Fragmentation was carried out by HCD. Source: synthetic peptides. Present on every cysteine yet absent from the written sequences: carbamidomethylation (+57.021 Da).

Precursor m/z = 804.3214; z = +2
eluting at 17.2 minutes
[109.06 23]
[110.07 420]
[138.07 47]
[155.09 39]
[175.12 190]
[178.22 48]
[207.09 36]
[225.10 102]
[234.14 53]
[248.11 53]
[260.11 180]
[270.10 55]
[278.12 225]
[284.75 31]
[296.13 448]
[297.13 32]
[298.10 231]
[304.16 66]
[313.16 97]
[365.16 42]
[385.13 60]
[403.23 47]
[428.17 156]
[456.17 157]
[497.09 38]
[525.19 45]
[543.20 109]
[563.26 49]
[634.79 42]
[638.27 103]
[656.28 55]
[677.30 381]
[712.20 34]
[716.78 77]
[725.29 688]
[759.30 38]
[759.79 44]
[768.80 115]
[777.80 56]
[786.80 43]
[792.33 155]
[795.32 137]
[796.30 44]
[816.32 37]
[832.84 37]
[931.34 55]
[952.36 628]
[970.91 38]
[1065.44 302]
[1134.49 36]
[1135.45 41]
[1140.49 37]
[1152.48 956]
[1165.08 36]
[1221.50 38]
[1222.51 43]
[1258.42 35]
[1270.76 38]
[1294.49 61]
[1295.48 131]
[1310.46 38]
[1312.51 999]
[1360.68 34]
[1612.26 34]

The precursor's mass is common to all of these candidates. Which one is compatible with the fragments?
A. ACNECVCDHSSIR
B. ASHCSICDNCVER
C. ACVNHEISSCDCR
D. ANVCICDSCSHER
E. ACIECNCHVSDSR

Answer: B (ASHCSICDNCVER). Looking at matched b and y ions, we get 2 for A, 18 for B, 2 for C, 3 for D and 2 for E.

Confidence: high, 99%
What each peak is: 110.07: imm H, 175.12: y1, 207.09: internal-SH-H2O, 225.10: internal-SH, 270.10: internal-HC-CO, 278.12: b3-H2O, 296.13: b3, 298.10: internal-HC, 304.16: y2, 385.13: internal-SHC, 403.23: y3, 428.17: a4, 456.17: b4, 543.20: b5, 563.26: y4, 638.27: b6-H2O, 656.28: b6, 677.30: y5, 725.29: y11(2+), 759.79: y12-H2O(2+), 768.80: y12(2+), 792.33: y6, 795.32: precursor-H2O(2+), 816.32: b7, 931.34: b8, 952.36: y7, 1065.44: y8, 1135.45: y9-NH3, 1152.48: y9, 1294.49: y10-H2O, 1295.48: y10-NH3, 1312.51: y10